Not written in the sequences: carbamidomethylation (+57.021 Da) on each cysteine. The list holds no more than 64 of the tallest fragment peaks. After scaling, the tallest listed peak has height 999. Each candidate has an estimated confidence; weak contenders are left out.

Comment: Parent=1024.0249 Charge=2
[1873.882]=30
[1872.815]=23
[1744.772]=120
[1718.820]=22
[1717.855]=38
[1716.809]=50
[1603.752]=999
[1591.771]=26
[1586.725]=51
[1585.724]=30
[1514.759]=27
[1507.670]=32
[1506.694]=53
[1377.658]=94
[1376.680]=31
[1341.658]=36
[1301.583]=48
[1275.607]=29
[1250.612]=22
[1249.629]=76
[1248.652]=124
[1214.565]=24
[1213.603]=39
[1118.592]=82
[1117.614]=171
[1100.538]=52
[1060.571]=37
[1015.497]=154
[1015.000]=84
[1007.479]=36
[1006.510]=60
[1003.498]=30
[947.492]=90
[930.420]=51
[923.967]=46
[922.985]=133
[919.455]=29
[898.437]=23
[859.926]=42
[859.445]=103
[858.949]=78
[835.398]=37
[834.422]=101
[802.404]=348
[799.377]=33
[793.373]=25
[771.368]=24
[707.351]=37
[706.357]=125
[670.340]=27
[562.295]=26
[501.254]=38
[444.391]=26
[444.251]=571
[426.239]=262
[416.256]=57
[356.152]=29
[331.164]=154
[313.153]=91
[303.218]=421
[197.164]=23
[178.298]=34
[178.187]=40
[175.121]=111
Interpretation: SDKLPEEMGLLQGSSGDKR
Match probability: 99%
Lower-ranked matches: none found
PTMs: none
Elemental formula: C84H143N25O32S
Monoisotopic mass: 2046.0052 Da
Error: +14.7 ppm
Explained intensity: 81%
Bonds covered: 14 of 18
Source protein: Cell surface glycoprotein MUC18 (MCAM, P43121)
Residues: 614-632
Residues the ladder does not order: S1-D2, G13-S14, S15-D17
Labelled peaks:
[1873.882]=30 [?]
[1872.815]=23 [?]
[1744.772]=120 [b17]
[1718.820]=22 [?]
[1717.855]=38 [?]
[1716.809]=50 [a17]
[1603.752]=999 [y15]
[1591.771]=26 [?]
[1586.725]=51 [y15-NH3]
[1585.724]=30 [?]
[1514.759]=27 [?]
[1507.670]=32 [?]
[1506.694]=53 [y14]
[1377.658]=94 [y13]
[1376.680]=31 [?]
[1341.658]=36 [b12]
[1301.583]=48 [?]
[1275.607]=29 [?]
[1250.612]=22 [?]
[1249.629]=76 [?]
[1248.652]=124 [y12]
[1214.565]=24 [?]
[1213.603]=39 [b11]
[1118.592]=82 [?]
[1117.614]=171 [y11]
[1100.538]=52 [b10]
[1060.571]=37 [y10]
[1015.497]=154 [p-NH3²⁺]
[1015.000]=84 [p-H2O²⁺]
[1007.479]=36 [?]
[1006.510]=60 [?]
[1003.498]=30 [?]
[947.492]=90 [y9]
[930.420]=51 [b8]
[923.967]=46 [?]
[922.985]=133 [y17²⁺]
[919.455]=29 [?]
[898.437]=23 [?]
[859.926]=42 [?]
[859.445]=103 [y16²⁺ isotope]
[858.949]=78 [y16²⁺]
[835.398]=37 [?]
[834.422]=101 [y8]
[802.404]=348 [y15²⁺]
[799.377]=33 [b7]
[793.373]=25 [y15-H2O²⁺]
[771.368]=24 [?]
[707.351]=37 [?]
[706.357]=125 [y7]
[670.340]=27 [b6]
[562.295]=26 [y5]
[501.254]=38 [?]
[444.391]=26 [?]
[444.251]=571 [b4]
[426.239]=262 [b4-H2O]
[416.256]=57 [?]
[356.152]=29 [?]
[331.164]=154 [b3]
[313.153]=91 [b3-H2O]
[303.218]=421 [y2]
[197.164]=23 [?]
[178.298]=34 [?]
[178.187]=40 [?]
[175.121]=111 [y1]

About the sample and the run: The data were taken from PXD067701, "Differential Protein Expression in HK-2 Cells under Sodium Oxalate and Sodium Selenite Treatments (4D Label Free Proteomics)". Organism: Homo sapiens. Recorded for this sample: strain: HK-2; material: cells; treatment: sodium oxalate. The digest was prepared with trypsin. The fragmentation method was HCD, and the measurements were made on Q Exactive.